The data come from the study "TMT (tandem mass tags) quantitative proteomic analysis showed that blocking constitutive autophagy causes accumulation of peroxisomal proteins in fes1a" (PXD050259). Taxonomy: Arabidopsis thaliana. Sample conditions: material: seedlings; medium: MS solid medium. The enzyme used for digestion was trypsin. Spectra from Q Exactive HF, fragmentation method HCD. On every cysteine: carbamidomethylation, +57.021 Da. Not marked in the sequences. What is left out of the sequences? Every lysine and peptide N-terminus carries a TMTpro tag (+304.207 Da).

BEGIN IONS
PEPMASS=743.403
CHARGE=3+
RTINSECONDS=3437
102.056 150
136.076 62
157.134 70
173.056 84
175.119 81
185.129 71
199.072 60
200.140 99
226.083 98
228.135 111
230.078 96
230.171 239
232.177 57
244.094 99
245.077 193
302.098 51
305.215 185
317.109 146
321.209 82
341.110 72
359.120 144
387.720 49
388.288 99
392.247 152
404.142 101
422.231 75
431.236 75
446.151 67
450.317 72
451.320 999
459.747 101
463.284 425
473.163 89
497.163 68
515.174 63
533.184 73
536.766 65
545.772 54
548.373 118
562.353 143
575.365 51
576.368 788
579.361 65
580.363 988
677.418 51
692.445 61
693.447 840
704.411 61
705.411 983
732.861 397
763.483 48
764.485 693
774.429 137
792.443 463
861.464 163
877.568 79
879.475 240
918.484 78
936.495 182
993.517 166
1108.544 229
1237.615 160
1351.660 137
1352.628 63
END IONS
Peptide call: SAIESSGGDENLALEK
Estimated confidence: 99%
Close rivals: none
Calculated mass: 2227.1829 Da; Intensity explained: 78%; Cleavages seen: 14 of 15; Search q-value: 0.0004; Organism: Arabidopsis thaliana; Precursor neutral mass: 2227.187 Da; Order not shown by the fragments: E10-N11
Peak identities: 102.056 = immonium E, 157.134 = internal-AI-CO, 173.056 = internal-GD, 185.129 = internal-AI, 200.140 = internal-NL-CO, 226.083 = internal-EN-H2O, 228.135 = internal-NL, 230.078 = internal-GGD, 244.094 = internal-EN, 245.077 = internal-DE, 302.098 = internal-GDE, 305.215 = whole tag, 317.109 = internal-SGGD, 341.110 = internal-DEN-H2O, 359.120 = internal-DEN, 392.247 = b1, 451.320 = y1, 463.284 = b2, 548.373 = a3, 562.353 = y2-H2O, 576.368 = b3, 580.363 = y2, 677.418 = a4, 693.447 = y3, 705.411 = b4, 764.485 = y4, 774.429 = b5-H2O, 792.443 = b5, 861.464 = b6-H2O, 877.568 = y5, 879.475 = b6, 918.484 = b7-H2O, 936.495 = b7, 993.517 = b8, 1108.544 = b9